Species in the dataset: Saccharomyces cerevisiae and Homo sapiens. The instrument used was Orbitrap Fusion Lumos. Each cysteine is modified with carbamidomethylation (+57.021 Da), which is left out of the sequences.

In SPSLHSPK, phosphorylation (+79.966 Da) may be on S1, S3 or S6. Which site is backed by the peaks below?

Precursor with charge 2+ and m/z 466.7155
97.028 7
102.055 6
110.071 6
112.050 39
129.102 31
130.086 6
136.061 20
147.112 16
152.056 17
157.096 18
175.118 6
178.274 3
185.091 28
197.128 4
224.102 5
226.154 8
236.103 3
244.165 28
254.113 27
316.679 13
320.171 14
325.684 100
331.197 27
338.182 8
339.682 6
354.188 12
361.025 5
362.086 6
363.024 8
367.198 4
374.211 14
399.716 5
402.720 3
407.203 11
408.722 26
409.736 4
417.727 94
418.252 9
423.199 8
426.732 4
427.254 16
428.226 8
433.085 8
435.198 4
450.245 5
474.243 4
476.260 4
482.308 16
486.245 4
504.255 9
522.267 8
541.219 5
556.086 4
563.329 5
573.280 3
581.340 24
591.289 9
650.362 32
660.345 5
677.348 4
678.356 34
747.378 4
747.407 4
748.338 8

The site is S3, that is, SPS[+79.9663]LHSPK. A fit to b2 at 185.091, y7 2+ at 423.199 and y6 at 748.338 is obtained with S3 and not with S1. Placement on S3 fits y3 at 331.197 and y5 at 581.340; placement on S6 does not.

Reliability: probable
Lower-ranked matches: SPSLHS[+79.9663]PK, unlikely
Explained peaks under the best match: 325.68: y6-H3PO4 2+; 417.73: precursor-H3PO4 2+; 650.36: y6-H3PO4; 129.10: y1-H2O; 185.09: b2; 244.17: y2; 254.11: b3-H3PO4; 331.20: y3; 581.34: y5; 157.10: a2; 147.11: y1; 320.17: internal LHS-H2O; 374.21: y7-H3PO4 2+; 591.29: b6-H3PO4; 504.26: b5-H3PO4; 748.34: y6; 423.20: y7 2+; 226.15: y2-H2O; 338.18: internal LHS; 130.09: y1-NH3; 110.07: H immonium; 563.33: y5-H2O; 450.25: y4-H2O; 367.20: b4-H3PO4; 747.41: y7-H3PO4